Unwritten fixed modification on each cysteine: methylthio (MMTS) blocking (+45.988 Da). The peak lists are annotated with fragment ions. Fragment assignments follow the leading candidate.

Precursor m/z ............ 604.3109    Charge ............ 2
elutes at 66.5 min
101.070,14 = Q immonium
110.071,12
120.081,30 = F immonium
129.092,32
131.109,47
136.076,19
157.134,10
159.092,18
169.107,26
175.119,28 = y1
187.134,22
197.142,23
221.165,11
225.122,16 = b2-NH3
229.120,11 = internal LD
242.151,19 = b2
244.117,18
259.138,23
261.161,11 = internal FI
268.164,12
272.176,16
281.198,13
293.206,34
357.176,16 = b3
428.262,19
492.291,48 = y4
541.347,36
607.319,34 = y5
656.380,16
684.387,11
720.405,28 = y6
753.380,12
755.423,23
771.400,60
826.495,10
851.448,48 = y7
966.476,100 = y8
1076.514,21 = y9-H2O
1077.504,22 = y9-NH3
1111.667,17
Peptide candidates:
#1 LQDMLDGFIR [firm]
PTMs: none
Theoretical neutral mass: 1206.6067 Da
Bond coverage: 6 of 9
Precursor neutral mass: 1206.607 Da
Residues whose order the peaks leave open: L1-Q2, G7-I9

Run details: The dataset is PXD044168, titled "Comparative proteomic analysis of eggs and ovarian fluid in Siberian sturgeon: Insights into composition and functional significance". Derived from Acipenser baerii. The enzyme used for digestion was trypsin. Instrument = Orbitrap Exploris 480.